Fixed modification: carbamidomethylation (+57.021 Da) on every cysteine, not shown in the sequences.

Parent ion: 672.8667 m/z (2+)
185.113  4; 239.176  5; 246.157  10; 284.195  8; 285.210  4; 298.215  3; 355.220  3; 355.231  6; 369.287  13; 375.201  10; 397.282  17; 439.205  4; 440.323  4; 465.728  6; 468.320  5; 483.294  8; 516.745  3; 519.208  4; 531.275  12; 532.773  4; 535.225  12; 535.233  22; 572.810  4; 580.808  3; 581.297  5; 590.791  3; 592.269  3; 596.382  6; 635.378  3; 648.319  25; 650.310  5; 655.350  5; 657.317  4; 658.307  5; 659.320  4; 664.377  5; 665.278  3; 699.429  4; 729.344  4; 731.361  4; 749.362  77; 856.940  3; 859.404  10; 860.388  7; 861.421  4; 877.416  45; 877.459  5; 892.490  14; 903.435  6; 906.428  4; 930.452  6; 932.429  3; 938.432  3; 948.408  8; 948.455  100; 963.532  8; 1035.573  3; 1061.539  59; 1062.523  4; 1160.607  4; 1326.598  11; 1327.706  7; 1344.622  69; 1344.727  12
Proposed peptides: {"LAVIAQTLCEAR": "99%"}
Modifications: only the fixed ones
Monoisotopic mass: 1343.7231 Da
Explained intensity: 64%
Bonds covered: 9 of 11
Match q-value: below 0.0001
Order not shown by the fragments: L1-A2, A11-R12
Matched peaks:
246.157 → y2
284.195 → b3
369.287 → a4
375.201 → y3
397.282 → b4
439.205 → y7++
440.323 → a5
465.728 → y8-H2O++
468.320 → b5
531.275 → y9++
535.233 → y4
580.808 → y10++
596.382 → b6
648.319 → y5
731.361 → y6-H2O
749.362 → y6
859.404 → y7-H2O
860.388 → y7-NH3
877.416 → y7
930.452 → y8-H2O
948.455 → y8
1061.539 → y9
1160.607 → y10
1344.727 → prec

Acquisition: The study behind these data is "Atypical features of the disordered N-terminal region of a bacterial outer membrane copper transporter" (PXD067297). The sample is from Caulobacter vibrioides NA1000. The sample: strain: NA1000; medium: PYE. Cleaved with trypsin. The mass spectrometer was timsTOF Pro.